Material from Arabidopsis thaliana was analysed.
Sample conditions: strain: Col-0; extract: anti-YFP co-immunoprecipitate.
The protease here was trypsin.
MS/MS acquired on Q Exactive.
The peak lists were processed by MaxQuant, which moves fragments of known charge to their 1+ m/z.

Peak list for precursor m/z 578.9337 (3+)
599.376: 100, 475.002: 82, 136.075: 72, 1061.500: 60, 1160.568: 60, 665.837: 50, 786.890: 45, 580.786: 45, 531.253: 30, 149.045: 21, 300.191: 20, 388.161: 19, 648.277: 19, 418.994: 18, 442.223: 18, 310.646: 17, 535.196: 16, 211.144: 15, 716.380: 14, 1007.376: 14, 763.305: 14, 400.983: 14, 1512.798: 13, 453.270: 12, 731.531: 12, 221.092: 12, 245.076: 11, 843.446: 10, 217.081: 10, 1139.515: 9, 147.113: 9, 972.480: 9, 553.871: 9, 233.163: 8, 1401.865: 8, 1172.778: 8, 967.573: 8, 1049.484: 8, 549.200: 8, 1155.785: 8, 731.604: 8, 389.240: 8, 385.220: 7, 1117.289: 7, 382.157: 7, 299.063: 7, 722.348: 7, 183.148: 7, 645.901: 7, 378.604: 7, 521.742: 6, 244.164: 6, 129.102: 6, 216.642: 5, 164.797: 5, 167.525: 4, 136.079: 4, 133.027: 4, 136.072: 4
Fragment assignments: 147.113 -> y1 | 389.240 -> y3 | 599.376 -> y5 | 300.191 -> y5++ | 843.446 -> y7 | 972.480 -> y8 | 388.161 -> b3 | 535.196 -> b4 | 648.277 -> b5 | 763.305 -> b6 | 382.157 -> b6++ | 1007.376 -> b8 | 129.102 -> y1-H2O | 453.270 -> internal EPLL | 136.075 -> immonium Y
Peptide: SYHM(ox)IDEDEPLLEK - confident, 99%
Modifications: oxidation on M4 | Formula: C75H115N17O28S | Explained intensity: 32% | Cleavages seen: 9 of 13 | Measured neutral mass: 1733.779 Da | Order not fixed by the main ion series: S1-H3, P10-L11, L12-E13